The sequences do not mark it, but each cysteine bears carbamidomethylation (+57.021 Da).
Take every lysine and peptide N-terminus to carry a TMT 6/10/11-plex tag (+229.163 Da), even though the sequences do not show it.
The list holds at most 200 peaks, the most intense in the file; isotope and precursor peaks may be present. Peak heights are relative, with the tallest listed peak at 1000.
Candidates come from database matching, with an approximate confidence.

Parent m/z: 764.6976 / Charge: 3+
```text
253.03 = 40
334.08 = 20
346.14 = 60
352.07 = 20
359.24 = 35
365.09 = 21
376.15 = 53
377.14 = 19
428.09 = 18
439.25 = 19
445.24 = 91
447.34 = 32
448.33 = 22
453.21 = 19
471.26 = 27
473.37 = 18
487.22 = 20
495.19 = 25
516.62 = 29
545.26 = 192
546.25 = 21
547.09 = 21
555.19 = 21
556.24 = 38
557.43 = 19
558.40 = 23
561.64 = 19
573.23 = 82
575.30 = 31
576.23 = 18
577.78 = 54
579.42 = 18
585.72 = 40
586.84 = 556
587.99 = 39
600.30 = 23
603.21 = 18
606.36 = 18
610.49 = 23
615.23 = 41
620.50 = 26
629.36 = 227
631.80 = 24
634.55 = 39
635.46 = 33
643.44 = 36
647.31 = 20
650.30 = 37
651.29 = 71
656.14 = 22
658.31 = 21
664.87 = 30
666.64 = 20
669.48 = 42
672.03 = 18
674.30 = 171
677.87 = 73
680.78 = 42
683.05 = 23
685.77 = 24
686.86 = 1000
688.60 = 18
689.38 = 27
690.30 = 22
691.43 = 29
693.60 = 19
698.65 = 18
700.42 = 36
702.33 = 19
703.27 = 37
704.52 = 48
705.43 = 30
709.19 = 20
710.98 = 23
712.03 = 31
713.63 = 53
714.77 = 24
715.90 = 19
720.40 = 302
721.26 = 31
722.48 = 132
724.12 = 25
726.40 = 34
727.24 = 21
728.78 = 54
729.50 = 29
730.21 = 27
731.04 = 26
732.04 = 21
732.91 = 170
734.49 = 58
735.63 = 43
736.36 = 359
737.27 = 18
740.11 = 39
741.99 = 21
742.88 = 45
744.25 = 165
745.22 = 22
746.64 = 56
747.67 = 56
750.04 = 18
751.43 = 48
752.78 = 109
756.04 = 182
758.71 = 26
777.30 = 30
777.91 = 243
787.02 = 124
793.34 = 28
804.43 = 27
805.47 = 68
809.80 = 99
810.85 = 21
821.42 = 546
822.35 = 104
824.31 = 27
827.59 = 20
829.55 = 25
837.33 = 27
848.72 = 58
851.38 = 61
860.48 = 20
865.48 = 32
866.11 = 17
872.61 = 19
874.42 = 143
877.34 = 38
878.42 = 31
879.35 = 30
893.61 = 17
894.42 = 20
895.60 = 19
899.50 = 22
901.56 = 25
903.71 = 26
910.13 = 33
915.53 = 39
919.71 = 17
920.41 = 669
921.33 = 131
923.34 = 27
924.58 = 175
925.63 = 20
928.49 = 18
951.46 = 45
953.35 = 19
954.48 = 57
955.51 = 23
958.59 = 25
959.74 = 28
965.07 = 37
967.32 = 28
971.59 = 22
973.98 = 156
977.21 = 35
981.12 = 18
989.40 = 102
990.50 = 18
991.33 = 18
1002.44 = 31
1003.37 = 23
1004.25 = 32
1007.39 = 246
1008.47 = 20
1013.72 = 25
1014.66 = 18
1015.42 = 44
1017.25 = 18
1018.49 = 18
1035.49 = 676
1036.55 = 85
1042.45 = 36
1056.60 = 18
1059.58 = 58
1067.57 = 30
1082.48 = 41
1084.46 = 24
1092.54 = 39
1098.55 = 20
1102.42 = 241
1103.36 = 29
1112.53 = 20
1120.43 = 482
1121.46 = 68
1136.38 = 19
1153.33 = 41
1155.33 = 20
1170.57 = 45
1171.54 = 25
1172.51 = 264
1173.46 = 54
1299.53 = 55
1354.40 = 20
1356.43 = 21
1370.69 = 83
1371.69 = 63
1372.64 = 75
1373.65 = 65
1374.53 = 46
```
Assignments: 346.14 y3, 445.24 y4, 573.23 y5, 720.40 y6, 821.42 y7, 1035.49 y9, 1172.51 y10, 586.84 y10 2+, 744.25 y13 2+, 809.80 y14 2+, 874.42 y15 2+, 359.24 b1, 545.26 b3, 674.30 b4, 1007.39 b7, 1120.43 b8, 629.36 b9 2+, 736.36 b11 2+, 787.02 b12 2+, 924.58 b14 2+, 973.98 b15 2+, 989.40 b7-H2O, 1102.42 b8-H2O, 777.91 b12-H2O 2+, 686.86 y12 2+ or b10 2+, 920.41 b6 or y8, 546.25 b3 13C, 721.26 y6 13C, 822.35 y7 13C, 990.50 b7-H2O 13C, 1008.47 b7 13C, 1036.55 y9 13C, 1103.36 b8-H2O 13C, 1121.46 b8 13C, 1173.46 y10 13C
Peptide candidates:
- EADEMDSIHDVTFQVGNR - 0.99
PTMs: only the fixed ones
Theoretical neutral mass: 2291.0691 Da
Precursor error: +0.8 ppm
Intensity explained: 58%
Source protein: Inhibitor of Bruton tyrosine kinase (IBTK, Q9P2D0)
Species: Homo sapiens
Measured neutral mass: 2291.071 Da

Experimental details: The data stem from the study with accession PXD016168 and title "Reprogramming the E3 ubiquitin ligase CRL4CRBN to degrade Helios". Sampled organism(s): Homo sapiens. Proteolytic enzyme: trypsin. Peptides were fragmented with CID and the spectra were recorded on Orbitrap Fusion Lumos. Fragment masses are of low resolution, good to about 0.5 m/z.